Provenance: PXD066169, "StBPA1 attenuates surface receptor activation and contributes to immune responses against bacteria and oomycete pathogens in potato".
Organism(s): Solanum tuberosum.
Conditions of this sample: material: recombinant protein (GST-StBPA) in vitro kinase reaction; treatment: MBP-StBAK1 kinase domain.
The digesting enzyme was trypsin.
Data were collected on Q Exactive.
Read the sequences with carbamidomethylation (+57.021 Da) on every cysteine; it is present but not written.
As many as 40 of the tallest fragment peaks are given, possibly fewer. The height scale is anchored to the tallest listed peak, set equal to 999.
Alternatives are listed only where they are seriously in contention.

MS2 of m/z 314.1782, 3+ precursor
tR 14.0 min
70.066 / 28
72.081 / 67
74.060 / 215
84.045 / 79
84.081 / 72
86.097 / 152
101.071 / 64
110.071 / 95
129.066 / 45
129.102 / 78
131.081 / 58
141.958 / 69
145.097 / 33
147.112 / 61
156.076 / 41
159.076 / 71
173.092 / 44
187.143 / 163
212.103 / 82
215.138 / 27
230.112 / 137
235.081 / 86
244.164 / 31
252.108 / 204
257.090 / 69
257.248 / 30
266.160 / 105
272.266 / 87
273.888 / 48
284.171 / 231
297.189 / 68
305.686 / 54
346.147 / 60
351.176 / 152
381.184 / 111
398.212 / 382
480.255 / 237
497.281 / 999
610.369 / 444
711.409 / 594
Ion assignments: 147.112 [y(1)+], 74.060 [y(1)++], 284.171 [y(2)+], 398.212 [y(3)+], 497.281 [y(4)+], 610.369 [y(5)+], 305.686 [y(5)++], 711.409 [y(6)+], 159.076 [b(2)+], 230.112 [b(3)+], 129.102 [y(1)-H2O+], 266.160 [y(2)-H2O+], 381.184 [y(3)-NH3+], 480.255 [y(4)-NH3+], 212.103 [b(3)-H2O+], 131.081 [a(2)+], 101.071 [internal GA-CO], 129.066 [internal GA], 145.097 [internal AT-CO], 173.092 [internal AT], 187.143 [internal TI-CO], 215.138 [internal TI], 252.108 [internal NH], 351.176 [internal VNH], 72.081 [imm(V)], 84.081 [imm(K-NH3)], 86.097 [imm(L/I)], 110.071 [imm(H)]
ID: TGATIVNHK, 0.99
Modified residues: none | Molecular formula: C40H69N13O13 | Precursor mass error: -1.1 ppm | Intensity explained: 88% | Bond coverage: 7 of 8 | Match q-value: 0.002 | Neutral mass: 939.513 Da